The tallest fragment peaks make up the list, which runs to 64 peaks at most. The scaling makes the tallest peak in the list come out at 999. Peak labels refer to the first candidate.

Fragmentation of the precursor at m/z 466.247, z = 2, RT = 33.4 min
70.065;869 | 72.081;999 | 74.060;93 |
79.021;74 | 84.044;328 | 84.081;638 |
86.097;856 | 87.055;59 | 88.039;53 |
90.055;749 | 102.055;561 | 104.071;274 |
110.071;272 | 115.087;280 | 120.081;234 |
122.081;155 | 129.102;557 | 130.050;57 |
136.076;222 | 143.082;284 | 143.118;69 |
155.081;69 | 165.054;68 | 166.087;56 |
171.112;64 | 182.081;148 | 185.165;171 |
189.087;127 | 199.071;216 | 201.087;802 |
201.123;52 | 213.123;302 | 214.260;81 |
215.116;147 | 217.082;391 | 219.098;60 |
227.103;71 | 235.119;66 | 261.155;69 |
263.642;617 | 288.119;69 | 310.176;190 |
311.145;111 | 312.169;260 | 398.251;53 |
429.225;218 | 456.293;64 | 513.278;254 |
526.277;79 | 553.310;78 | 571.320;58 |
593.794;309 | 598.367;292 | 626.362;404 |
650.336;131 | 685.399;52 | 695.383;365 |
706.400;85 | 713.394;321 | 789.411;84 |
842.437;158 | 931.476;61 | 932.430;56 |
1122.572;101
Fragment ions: 90.055 is y1 +A, 219.098 is y2 +E, 789.411 is y7, 143.082 is b2 +AA, 398.251 is b4 +VR, 513.278 is b5 +D, 626.362 is b6 +I, 713.394 is b7 +S, 842.437 is b8 +E, 201.087 is y2-H2O, 288.119 is y3-H2O, 695.383 is b7-H2O, 115.087 is a2, 598.367 is a6, 685.399 is a7, 72.081 is immonium V, 84.044 is immonium E-H2O, 86.097 is immonium L/I, 88.039 is immonium D, 102.055 is immonium E
Leading candidate: AAVRDISEA (99%)
Modifications: none | Matched intensity: 46% | Protein: Small ribosomal subunit protein eS26 (RPS26, P62854) | Location: 48-56 | Protein's organism: Homo sapiens

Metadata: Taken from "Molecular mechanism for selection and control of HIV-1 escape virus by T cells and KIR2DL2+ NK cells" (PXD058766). Species in the dataset: Homo sapiens and Human immunodeficiency virus 1. Recorded for this sample: strain: CD4.221-C*12:02; material: B lymphoblastoid cells; treatment: HIV-1 NL4-3 PolV472A infection; genotype: virus Pol V472A mutant; time: 3 days post infection; extract: HLA class I peptides (W6/32 immunoprecipitation); fraction: odd fraction pool. Proteolytic digestion was not part of the sample preparation. Spectra from Q Exactive HF.